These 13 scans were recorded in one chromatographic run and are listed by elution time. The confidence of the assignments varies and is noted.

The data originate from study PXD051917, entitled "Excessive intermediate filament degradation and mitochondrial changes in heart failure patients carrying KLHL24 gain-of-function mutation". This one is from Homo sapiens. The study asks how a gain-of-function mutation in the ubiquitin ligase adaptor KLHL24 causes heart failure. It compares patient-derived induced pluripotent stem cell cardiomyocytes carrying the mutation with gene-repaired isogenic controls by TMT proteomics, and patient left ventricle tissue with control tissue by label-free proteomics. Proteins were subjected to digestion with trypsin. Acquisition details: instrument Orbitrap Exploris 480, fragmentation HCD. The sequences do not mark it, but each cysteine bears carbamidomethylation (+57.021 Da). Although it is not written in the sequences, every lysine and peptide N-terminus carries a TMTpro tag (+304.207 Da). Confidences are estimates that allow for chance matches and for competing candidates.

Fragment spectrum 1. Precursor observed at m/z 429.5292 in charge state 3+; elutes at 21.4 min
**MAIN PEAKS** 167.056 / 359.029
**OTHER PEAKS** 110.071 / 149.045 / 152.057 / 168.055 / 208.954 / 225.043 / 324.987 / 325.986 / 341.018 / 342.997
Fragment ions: none
Proposed peptides: none found

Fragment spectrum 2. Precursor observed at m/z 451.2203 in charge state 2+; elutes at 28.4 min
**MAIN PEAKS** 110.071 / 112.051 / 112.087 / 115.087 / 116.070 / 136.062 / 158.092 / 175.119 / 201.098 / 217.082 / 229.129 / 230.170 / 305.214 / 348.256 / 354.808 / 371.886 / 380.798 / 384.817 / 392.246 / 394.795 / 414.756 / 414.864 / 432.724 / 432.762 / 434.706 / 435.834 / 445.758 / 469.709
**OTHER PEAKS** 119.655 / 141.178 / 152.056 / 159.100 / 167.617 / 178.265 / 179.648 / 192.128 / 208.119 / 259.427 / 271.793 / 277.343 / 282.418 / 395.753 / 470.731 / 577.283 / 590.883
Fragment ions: none
Proposed peptides: unidentified

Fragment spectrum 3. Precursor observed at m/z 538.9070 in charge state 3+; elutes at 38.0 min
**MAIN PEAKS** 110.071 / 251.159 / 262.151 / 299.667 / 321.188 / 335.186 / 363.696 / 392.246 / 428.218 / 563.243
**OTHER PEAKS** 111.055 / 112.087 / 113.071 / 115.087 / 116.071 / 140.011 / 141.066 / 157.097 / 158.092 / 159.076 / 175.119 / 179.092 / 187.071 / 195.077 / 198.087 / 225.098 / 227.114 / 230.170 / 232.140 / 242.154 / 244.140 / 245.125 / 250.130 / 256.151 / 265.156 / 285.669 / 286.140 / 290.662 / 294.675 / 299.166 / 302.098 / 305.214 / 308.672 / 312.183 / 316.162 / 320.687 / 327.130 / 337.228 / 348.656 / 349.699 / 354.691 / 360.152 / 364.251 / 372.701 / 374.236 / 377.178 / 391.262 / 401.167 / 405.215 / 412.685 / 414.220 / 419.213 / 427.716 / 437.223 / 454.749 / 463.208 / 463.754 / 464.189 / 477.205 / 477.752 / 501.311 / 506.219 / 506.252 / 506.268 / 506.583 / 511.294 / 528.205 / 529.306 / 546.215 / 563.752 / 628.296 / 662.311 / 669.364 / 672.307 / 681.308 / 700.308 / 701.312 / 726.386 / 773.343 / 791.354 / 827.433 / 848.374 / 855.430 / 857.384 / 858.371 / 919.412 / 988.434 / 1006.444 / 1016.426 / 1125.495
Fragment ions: none
Proposed peptides: unidentified

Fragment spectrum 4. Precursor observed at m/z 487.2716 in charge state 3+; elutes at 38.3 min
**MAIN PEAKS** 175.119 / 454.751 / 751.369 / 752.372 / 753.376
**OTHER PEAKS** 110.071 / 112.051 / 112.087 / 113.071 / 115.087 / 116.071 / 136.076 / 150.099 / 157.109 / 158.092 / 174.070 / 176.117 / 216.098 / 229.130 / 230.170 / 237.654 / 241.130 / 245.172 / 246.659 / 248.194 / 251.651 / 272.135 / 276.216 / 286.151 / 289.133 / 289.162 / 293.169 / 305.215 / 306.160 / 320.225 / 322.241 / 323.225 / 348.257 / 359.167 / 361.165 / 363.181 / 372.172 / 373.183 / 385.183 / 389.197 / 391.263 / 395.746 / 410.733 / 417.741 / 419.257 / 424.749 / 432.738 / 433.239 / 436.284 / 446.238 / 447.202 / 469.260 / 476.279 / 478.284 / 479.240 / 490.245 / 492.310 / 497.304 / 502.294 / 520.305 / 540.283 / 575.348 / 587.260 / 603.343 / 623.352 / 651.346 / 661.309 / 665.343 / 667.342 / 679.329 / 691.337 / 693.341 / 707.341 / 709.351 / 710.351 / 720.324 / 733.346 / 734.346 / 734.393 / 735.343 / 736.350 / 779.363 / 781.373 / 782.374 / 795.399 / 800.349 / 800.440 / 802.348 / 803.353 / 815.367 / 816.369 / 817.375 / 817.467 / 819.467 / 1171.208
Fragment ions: none
Proposed peptides: unassigned

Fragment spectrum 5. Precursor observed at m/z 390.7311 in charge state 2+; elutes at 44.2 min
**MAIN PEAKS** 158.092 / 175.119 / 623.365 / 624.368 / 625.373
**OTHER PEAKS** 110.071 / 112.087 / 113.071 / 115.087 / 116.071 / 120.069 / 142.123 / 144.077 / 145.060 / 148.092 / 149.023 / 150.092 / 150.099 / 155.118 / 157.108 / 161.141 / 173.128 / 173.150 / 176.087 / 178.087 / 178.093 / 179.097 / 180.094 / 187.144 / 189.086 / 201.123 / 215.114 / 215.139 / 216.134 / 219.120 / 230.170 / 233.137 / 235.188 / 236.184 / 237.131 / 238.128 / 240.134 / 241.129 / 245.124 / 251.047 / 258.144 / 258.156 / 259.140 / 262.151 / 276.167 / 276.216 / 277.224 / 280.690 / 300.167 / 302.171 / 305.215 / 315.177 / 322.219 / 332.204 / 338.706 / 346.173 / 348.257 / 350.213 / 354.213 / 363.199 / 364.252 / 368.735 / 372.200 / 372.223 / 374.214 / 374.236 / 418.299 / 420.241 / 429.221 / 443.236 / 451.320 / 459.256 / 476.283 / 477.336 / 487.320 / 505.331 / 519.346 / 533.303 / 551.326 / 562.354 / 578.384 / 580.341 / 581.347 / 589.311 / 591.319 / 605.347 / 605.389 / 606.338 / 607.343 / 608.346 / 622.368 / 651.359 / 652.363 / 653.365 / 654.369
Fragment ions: none
Proposed peptides: no peptide assigned

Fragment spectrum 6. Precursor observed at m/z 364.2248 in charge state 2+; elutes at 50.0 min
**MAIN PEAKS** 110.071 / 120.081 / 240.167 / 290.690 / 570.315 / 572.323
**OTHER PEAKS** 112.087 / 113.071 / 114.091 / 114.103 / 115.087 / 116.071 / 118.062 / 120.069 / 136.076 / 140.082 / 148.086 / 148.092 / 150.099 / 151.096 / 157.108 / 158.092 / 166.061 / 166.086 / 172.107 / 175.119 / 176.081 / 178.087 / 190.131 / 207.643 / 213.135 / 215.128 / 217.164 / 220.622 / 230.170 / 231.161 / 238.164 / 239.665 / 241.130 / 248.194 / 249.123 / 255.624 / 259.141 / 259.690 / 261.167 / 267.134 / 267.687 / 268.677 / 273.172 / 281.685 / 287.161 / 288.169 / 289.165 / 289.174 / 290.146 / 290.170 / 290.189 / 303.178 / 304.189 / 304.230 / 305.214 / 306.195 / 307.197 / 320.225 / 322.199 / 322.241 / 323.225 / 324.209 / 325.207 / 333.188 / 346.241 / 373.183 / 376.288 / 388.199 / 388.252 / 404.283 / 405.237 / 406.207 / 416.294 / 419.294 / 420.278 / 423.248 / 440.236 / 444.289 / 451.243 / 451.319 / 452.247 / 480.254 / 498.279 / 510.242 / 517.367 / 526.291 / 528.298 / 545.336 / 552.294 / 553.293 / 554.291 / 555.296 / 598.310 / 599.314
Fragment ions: none
Proposed peptides: unknown

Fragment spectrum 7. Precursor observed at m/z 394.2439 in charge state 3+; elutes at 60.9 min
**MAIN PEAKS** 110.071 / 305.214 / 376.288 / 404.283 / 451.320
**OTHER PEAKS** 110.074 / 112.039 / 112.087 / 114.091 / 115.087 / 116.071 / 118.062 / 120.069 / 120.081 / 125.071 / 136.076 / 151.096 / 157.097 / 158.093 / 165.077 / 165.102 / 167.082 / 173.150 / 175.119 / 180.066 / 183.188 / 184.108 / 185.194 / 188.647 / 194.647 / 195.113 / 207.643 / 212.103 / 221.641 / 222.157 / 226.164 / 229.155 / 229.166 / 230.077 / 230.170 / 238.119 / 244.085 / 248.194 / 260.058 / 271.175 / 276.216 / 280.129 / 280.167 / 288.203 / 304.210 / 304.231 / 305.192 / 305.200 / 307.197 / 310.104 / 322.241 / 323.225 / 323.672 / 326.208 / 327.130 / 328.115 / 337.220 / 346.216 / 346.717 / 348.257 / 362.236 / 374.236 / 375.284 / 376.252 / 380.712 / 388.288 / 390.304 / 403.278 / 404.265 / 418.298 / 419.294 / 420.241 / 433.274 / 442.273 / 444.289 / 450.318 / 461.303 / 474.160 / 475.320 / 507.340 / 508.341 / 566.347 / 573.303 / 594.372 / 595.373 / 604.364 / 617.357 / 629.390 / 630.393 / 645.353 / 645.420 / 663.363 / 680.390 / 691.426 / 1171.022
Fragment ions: none
Proposed peptides: no peptide assigned

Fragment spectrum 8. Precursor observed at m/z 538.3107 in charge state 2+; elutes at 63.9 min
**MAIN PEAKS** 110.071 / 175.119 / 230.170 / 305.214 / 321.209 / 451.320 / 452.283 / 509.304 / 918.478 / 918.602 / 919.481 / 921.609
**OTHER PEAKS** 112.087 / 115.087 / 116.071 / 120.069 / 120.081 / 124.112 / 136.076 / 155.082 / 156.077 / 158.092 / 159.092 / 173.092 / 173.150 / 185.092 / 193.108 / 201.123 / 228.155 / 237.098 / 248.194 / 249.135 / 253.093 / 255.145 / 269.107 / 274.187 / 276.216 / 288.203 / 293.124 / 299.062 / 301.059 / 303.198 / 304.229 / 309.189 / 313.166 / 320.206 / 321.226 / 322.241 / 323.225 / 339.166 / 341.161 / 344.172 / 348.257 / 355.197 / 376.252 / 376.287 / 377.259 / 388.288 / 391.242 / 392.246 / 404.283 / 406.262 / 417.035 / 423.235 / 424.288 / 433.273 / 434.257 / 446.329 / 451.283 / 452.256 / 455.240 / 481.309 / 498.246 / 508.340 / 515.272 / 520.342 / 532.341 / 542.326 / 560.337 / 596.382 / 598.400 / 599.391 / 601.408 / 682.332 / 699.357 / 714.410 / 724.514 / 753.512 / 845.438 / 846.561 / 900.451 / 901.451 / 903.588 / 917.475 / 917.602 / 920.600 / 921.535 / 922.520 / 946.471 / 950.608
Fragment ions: none
Proposed peptides: no reliable match

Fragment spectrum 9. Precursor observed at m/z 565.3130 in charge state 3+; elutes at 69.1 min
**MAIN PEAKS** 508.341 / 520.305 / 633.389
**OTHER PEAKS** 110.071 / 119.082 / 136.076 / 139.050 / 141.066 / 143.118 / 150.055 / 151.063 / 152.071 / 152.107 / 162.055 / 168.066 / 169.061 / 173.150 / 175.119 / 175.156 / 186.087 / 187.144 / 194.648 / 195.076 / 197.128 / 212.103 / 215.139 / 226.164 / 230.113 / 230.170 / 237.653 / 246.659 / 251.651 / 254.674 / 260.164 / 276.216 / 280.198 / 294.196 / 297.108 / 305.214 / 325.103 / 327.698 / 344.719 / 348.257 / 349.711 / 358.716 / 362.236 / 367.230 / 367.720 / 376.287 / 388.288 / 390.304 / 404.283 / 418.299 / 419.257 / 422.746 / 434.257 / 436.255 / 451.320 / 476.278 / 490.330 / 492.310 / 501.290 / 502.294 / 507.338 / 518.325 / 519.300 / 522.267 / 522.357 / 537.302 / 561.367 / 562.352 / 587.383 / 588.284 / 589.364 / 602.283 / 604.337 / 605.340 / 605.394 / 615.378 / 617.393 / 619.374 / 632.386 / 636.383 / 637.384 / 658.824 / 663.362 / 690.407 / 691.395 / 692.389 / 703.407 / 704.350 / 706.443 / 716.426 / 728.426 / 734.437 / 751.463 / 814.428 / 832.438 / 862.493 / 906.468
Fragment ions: none
Proposed peptides: none found

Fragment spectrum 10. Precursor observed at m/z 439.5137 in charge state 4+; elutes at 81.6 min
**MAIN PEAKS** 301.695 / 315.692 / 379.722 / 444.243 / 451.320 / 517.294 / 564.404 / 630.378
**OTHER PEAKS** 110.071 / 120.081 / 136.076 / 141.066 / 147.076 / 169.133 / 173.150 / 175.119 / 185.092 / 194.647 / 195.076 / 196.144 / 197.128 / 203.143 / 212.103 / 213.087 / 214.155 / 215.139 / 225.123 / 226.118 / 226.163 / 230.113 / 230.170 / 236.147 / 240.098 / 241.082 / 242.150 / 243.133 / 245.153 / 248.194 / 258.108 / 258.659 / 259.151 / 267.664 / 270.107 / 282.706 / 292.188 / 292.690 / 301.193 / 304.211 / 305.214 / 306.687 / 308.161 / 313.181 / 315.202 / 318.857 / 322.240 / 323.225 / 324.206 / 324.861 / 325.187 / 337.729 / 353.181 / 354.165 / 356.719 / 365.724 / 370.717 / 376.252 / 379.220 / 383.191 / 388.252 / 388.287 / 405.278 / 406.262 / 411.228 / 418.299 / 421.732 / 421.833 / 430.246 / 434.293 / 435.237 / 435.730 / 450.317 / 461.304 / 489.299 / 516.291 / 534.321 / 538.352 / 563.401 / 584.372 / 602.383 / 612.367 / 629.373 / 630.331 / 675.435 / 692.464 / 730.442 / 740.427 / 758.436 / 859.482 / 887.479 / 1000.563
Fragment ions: none
Proposed peptides: unassigned

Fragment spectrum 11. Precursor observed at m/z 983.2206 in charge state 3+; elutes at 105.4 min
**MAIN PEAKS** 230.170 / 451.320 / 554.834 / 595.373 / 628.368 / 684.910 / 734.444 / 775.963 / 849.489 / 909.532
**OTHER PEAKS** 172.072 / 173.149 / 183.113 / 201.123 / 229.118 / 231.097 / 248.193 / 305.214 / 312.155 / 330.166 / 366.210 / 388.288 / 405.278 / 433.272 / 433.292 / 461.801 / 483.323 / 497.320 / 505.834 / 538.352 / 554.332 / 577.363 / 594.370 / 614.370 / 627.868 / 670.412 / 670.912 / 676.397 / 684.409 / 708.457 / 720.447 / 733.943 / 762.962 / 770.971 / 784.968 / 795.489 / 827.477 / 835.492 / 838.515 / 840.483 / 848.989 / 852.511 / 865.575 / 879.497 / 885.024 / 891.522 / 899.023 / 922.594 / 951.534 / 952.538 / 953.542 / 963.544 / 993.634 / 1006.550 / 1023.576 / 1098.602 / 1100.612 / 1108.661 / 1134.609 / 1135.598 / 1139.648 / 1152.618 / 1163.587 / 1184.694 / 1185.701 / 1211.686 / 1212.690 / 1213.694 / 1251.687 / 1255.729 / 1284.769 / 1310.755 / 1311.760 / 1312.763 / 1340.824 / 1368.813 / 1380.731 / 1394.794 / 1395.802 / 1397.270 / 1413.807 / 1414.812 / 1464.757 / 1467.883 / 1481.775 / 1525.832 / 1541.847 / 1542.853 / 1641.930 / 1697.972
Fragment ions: none
Proposed peptides: no reliable match

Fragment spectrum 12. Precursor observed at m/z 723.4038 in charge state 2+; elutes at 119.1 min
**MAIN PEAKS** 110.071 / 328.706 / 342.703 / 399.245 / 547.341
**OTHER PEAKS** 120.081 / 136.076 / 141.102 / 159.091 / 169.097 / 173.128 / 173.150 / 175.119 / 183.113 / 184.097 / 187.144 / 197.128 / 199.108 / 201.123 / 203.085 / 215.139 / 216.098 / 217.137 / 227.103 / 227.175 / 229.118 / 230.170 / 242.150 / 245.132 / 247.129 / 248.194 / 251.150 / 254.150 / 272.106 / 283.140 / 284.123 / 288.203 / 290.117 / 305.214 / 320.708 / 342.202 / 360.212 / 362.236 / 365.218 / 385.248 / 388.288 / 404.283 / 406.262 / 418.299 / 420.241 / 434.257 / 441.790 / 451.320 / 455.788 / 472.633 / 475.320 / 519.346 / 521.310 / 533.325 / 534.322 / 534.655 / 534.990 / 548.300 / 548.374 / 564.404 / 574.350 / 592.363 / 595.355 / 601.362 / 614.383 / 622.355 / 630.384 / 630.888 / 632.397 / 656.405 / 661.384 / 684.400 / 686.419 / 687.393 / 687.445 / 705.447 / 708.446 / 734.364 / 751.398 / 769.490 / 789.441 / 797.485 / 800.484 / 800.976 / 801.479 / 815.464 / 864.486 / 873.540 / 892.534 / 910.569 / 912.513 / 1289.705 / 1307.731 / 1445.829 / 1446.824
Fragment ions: 247.13: y2 +LD | 434.26: b1 +E | 547.34: b2 +L | 684.40: b3 +H | 797.49: b4 +L | 910.57: b5 +L | 455.79: b5²⁺ | 521.31: b6²⁺ +M | 229.12: y2-H2O | 406.26: a1 | 519.35: a2 | 656.41: a3 | 769.49: a4 | 272.11: int MAS-H2O | 290.12: int MAS | 110.07: immonium H | 305.21: cleaved tag
Proposed peptides:
* ELHLLMASLD	0.80

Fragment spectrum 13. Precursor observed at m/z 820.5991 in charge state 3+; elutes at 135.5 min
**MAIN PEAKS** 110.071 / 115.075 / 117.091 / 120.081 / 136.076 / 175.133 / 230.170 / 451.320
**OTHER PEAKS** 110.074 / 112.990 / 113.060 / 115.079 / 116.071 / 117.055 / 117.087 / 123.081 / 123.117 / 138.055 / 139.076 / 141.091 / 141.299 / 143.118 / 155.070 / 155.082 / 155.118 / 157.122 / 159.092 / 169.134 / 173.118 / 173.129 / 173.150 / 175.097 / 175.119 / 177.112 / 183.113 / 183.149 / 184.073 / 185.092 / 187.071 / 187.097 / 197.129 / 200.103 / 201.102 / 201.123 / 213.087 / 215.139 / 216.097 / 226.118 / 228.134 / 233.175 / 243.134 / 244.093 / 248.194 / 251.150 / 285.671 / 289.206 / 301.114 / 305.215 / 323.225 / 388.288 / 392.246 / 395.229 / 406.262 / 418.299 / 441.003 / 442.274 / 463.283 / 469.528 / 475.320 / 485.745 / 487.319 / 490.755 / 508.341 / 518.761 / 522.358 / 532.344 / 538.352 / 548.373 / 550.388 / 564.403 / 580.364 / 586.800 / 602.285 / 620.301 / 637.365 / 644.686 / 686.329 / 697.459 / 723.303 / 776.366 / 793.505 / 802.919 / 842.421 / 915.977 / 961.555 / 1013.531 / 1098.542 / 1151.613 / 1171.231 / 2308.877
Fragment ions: none
Proposed peptides: unassigned